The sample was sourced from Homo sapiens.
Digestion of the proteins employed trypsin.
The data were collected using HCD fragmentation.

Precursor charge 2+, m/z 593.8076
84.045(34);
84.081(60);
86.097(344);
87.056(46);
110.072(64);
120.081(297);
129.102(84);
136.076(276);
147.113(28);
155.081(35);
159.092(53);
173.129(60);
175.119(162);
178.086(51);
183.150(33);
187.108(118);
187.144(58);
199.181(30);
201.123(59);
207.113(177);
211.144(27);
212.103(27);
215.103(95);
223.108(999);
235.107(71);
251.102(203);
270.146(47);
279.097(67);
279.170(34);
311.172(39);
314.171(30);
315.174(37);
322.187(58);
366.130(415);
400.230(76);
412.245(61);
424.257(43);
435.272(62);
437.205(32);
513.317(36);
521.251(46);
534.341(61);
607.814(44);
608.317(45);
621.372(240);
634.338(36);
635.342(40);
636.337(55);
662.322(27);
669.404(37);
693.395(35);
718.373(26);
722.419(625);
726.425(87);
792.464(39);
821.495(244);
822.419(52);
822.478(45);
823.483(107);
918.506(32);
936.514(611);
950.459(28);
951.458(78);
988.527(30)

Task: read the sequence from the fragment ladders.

The precursor is at m/z 593.8076, its charge is 2+, and its neutral mass is 1185.601 Da.

y series, C-terminal residue first, counted from water plus a proton (19.018):
y1 175.119: +156.101 = R
y2 322.187: +147.068 = F
y3 435.272: +113.085 = L/I
y4 534.341: +99.069 = V
y5 621.372: +87.031 = S
y6 722.419: +101.047 = T
y7 821.495: +99.076 = V
y8 936.514: +115.019 = a mass that would fit D
The whole peptide (MH+) lies 250.09 above the last y ion, matching a gap (could be S + Y, in either order)

b series read N-terminus first; origin at a proton (1.007):
b2 251.102: +250.095 = a gap (could be S + Y, in either order)
b3 366.130: +115.028 = a mass that would fit D

So far the sequence reads [250.095][115.028]VTSVLFR, with masses in place of the unread parts. I and L are not distinguished.

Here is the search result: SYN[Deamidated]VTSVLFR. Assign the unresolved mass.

Gap 250.095 -> SY (250.095)
Gap 115.028 -> N[Deamidated] (115.027)
Peptide mass: 1185.603 Da (calculated).

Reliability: 99%
Peak identities: 86.097 = immonium L/I, 120.081 = immonium F, 136.076 = immonium Y, 173.129 = internal VT-CO, 175.119 = y1+, 187.108 = internal SV, 201.123 = internal VT, 215.103 = internal N[Deamidated]V, 223.108 = a2+, 251.102 = b2+, 279.097 = internal YN[Deamidated], 322.187 = y2+, 366.130 = b3+, 435.272 = y3+, 534.341 = y4+, 621.372 = y5+, 722.419 = y6+, 821.495 = y7+, 918.506 = y8-H2O+, 936.514 = y8+